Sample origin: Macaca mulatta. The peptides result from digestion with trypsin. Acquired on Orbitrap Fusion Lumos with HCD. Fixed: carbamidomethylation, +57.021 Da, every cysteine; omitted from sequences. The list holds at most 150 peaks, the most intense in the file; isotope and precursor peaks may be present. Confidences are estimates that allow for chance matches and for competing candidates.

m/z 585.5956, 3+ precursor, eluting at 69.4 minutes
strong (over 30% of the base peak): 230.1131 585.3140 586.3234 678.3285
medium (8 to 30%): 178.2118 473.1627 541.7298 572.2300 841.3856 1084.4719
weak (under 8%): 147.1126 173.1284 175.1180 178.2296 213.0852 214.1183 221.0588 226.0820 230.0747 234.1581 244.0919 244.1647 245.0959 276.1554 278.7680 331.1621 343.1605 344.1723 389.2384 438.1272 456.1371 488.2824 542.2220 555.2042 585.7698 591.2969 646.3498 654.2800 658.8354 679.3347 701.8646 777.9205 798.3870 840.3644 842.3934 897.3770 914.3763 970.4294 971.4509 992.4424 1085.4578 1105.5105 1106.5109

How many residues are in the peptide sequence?
Length: 15 residues.

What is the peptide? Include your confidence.
DNENVVNEYSSDLEK (confidence 0.99)

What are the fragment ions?
y1 147.1126, internal-NV 214.1183, internal-NE-H2O 226.0820, b2 230.0747, internal-NE 244.0919, internal-NE iso1 245.0959, y2 276.1554, internal-ENV 343.1605, y3 389.2384, b4-NH3 456.1371, b4 473.1627, b5-NH3 555.2042, b5 572.2300, y5 591.2969, b6-NH3 654.2800, y6 678.3285, y6 iso1 679.3347, y7 841.3856, y7 iso1 842.3934, b8 914.3763, y8 970.4294, y9 1084.4719

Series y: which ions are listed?
y1, y2, y3, y5, y6, y7, y8 and y9.

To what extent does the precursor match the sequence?
Calculation gives m/z 585.5954, hence an error of +0.4 ppm.